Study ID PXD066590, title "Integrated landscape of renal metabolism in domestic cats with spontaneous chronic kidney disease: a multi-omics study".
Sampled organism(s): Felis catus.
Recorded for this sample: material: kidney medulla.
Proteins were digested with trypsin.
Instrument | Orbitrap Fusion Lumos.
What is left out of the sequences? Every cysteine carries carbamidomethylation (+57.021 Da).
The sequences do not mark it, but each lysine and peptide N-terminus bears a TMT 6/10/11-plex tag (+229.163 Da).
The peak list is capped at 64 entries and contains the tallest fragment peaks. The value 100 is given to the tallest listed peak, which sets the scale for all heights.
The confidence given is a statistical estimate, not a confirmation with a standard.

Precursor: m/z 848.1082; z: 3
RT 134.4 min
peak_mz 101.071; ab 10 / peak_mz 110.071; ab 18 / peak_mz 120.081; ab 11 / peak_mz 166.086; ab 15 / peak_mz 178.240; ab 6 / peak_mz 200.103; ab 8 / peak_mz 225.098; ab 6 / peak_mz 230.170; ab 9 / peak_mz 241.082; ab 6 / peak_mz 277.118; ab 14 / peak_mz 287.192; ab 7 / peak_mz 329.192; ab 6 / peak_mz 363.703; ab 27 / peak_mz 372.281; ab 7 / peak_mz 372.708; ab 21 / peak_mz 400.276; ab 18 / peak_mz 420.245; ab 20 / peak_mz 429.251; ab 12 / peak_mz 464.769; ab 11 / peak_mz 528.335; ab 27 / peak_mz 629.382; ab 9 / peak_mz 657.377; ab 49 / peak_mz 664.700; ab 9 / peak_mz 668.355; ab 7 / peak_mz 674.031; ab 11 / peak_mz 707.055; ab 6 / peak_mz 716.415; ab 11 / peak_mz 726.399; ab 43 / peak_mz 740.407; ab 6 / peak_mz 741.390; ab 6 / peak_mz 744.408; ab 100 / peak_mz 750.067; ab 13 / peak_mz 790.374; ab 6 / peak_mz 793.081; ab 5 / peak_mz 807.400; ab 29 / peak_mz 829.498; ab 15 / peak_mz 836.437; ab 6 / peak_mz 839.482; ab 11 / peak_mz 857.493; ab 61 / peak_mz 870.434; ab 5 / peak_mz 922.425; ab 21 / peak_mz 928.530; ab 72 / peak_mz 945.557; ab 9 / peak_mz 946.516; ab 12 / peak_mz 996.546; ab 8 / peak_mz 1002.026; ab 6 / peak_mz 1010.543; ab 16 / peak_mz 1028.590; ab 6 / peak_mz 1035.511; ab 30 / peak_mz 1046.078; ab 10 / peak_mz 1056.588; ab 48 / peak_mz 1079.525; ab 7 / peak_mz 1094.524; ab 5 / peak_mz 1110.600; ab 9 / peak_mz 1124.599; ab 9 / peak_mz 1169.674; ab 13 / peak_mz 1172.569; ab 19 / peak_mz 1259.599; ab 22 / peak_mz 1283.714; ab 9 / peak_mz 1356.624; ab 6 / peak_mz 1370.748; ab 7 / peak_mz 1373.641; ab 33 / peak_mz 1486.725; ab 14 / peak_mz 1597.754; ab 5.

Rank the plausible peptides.
GLQESLAQLNSHLDRQVEEF
ID confidence: 0.99

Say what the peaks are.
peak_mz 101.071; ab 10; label immonium Q / peak_mz 110.071; ab 18; label immonium H / peak_mz 120.081; ab 11; label immonium F / peak_mz 166.086; ab 15; label y1 / peak_mz 178.240; ab 6; label ? / peak_mz 200.103; ab 8; label internal AQ / peak_mz 225.098; ab 6; label internal SH / peak_mz 230.170; ab 9; label tag ion / peak_mz 241.082; ab 6; label ? / peak_mz 277.118; ab 14; label y2-18 / peak_mz 287.192; ab 7; label b1 / peak_mz 329.192; ab 6; label ? / peak_mz 363.703; ab 27; label ? / peak_mz 372.281; ab 7; label a2 / peak_mz 372.708; ab 21; label ? / peak_mz 400.276; ab 18; label b2 / peak_mz 420.245; ab 20; label ? / peak_mz 429.251; ab 12; label ? / peak_mz 464.769; ab 11; label ? / peak_mz 528.335; ab 27; label b3 / peak_mz 629.382; ab 9; label a4 / peak_mz 657.377; ab 49; label b4 / peak_mz 664.700; ab 9; label ? / peak_mz 668.355; ab 7; label ? / peak_mz 674.031; ab 11; label ? / peak_mz 707.055; ab 6; label ? / peak_mz 716.415; ab 11; label a5 / peak_mz 726.399; ab 43; label b5-18 / peak_mz 740.407; ab 6; label ? / peak_mz 741.390; ab 6; label ? / peak_mz 744.408; ab 100; label b5 / peak_mz 750.067; ab 13; label ? / peak_mz 790.374; ab 6; label y6-17 / peak_mz 793.081; ab 5; label ? / peak_mz 807.400; ab 29; label y6 / peak_mz 829.498; ab 15; label a6 / peak_mz 836.437; ab 6; label ? / peak_mz 839.482; ab 11; label b6-18 / peak_mz 857.493; ab 61; label b6 / peak_mz 870.434; ab 5; label ? / peak_mz 922.425; ab 21; label y7 / peak_mz 928.530; ab 72; label b7 / peak_mz 945.557; ab 9; label ? / peak_mz 946.516; ab 12; label b15^2+ / peak_mz 996.546; ab 8; label ? / peak_mz 1002.026; ab 6; label b16-17^2+ / peak_mz 1010.543; ab 16; label b16^2+ / peak_mz 1028.590; ab 6; label a8 / peak_mz 1035.511; ab 30; label y8 / peak_mz 1046.078; ab 10; label ? / peak_mz 1056.588; ab 48; label b8 / peak_mz 1079.525; ab 7; label ? / peak_mz 1094.524; ab 5; label ? / peak_mz 1110.600; ab 9; label ? / peak_mz 1124.599; ab 9; label b18^2+ / peak_mz 1169.674; ab 13; label b9 / peak_mz 1172.569; ab 19; label y9 / peak_mz 1259.599; ab 22; label y10 / peak_mz 1283.714; ab 9; label b10 / peak_mz 1356.624; ab 6; label y11-17 / peak_mz 1370.748; ab 7; label b11 / peak_mz 1373.641; ab 33; label y11 / peak_mz 1486.725; ab 14; label y12 / peak_mz 1597.754; ab 5; label y13-17.

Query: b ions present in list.
b1, b2, b3, b4, b5, b6, b7, b8, b9, b10, b11, b15, b16 and b18.

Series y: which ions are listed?
y1, y6, y7, y8, y9, y10, y11 and y12.

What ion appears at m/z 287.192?
m/z 287.192, ion b1, the first residue (G), charge 1+.

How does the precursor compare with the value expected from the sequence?
From the calculated m/z, 848.1081, an error of +0.1 ppm follows.